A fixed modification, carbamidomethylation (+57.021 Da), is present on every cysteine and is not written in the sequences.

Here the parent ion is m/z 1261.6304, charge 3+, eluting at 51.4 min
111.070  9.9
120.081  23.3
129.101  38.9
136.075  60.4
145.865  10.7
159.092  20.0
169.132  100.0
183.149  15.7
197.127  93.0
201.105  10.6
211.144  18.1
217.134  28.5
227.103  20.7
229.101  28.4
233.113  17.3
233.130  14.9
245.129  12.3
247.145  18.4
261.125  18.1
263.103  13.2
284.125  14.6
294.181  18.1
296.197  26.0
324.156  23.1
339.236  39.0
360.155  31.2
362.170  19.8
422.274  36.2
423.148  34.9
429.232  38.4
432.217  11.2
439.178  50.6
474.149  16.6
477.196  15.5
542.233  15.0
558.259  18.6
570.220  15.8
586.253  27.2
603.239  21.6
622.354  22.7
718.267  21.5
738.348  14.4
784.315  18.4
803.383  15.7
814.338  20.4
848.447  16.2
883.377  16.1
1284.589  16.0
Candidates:
1. YGSDFVDVIPLKPGEPEPPVKPPEDFPMIYPVVD, probability 0.60
2. another sequence or form, probability 0.40
Explained peaks: imm(Y) 136.075 | y4 429.232 | b4 423.148 | imm(F) 120.081 | b7 784.315 | y2 233.113 | b8 883.377 | b5 570.220

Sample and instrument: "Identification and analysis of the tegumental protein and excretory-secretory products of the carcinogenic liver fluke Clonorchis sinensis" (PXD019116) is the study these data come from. Species listed for the study: Rattus norvegicus and Clonorchis sinensis. Proteome characterisation of adult Clonorchis sinensis liver flukes, a carcinogenic parasite, to find excretory-secretory products, tegument proteins and outer surface proteins. Three fractions were each analysed once: 6-h culture supernatant, sequentially extracted tegument, and surface-biotinylated proteins purified by streptavidin. Sample details: time: adult stage. Cleaved with trypsin. Data were collected on LTQ Orbitrap Elite.